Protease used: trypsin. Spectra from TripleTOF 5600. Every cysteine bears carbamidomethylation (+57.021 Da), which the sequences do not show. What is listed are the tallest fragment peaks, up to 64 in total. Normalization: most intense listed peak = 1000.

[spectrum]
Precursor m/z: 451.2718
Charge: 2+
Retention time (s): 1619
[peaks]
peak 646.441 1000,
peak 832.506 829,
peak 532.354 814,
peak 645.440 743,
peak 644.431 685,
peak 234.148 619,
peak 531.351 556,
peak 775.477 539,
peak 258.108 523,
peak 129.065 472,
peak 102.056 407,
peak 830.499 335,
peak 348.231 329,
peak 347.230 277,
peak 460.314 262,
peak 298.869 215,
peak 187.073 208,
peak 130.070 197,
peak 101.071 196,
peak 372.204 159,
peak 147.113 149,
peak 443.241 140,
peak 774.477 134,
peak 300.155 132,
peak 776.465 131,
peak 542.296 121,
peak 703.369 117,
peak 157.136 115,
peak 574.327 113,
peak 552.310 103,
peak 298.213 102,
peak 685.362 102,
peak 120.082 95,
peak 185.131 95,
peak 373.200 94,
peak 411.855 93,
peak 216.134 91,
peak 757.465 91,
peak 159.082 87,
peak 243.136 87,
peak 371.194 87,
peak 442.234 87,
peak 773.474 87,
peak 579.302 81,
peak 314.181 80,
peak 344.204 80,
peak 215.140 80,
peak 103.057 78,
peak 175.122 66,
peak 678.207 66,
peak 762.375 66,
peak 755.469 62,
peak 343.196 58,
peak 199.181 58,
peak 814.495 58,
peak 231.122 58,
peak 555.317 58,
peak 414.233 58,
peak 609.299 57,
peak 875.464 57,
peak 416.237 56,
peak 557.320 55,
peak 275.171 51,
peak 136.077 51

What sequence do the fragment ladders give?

Precursor m/z 451.2718, charge 2+, neutral mass 900.529 Da.

Reading the y ions from the C-terminus, with water plus a proton (19.018) as the start:
y1 147.113: +128.095 = K
y2 234.148: +87.035 = S
y3 347.230: +113.082 = L/I
y4 460.314: +113.084 = L/I
y5 531.351: +71.037 = A
y6 644.431: +113.080 = L/I
y7 773.474: +129.043 = E
y8 830.499: +57.025 = G
Last y ion to whole peptide (MH+): 71.04 = A

b ladder, starting at 1.007 for a proton, read from the N-terminus:
b 129.065: +128.058 = a mass that would fit Q, or A + G
b 258.108: +129.043 = E
b 371.194: +113.086 = L/I
b 442.234: +71.040 = A
b 555.317: +113.083 = L/I
Last b -> MH+ - H2O (whole peptide): 328.21 = unidentified residues

The matching sequence is AGELAIISK, which has a calculated mass of 900.528 Da. Caveat: nothing in these steps tells L from I.

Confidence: 99%
Peaks accounted for:
644.431 → y6+
234.148 → y2+
531.351 → y5+
258.108 → b3+
129.065 → b2+
102.056 → Imm-E
830.499 → y8+
347.230 → y3+
460.314 → y4+
101.071 → a2+
147.113 → y1+
300.155 → internal-GEL
298.213 → internal-LAI
216.134 → y2-H2O+
371.194 → b4+
442.234 → b5+
773.474 → y7+
755.469 → y7-H2O+
343.196 → a4+
555.317 → b6+
414.233 → a5+